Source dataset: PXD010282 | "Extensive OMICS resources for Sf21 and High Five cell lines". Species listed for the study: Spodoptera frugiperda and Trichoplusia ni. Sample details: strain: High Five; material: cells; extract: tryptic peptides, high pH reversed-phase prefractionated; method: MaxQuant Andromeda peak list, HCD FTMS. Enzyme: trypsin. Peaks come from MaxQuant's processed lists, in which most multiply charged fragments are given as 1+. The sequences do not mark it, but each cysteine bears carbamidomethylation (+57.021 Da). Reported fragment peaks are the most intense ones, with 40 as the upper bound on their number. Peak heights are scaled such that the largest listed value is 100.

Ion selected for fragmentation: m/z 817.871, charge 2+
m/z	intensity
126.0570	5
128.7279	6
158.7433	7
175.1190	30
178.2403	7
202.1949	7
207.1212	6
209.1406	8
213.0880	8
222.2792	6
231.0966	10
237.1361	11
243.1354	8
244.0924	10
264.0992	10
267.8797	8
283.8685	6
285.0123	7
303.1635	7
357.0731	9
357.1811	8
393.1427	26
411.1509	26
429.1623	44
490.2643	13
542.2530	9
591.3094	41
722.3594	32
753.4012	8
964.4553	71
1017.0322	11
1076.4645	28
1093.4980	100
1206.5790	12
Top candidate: (pyro)-QSTELENQMTSVER
Probability: 0.99
Calculated mass: 1633.7254 Da | Share of listed intensity explained: 75% | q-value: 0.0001 | Observed mass: 1633.727 Da
Marked peaks: {"y1": 175.1190, "y4": 490.2643, "y5": 591.3094, "y6": 722.3594, "y8": 964.4553, "y9": 1093.4980, "y10": 1206.5790, "b4": 429.1623, "b5": 542.2530, "y9-17": 1076.4645, "b4-18": 411.1509, "internal TE-18": 213.0880, "internal TE": 231.0966, "internal EL": 243.1354, "internal EN": 244.0924, "internal LEN": 357.1811}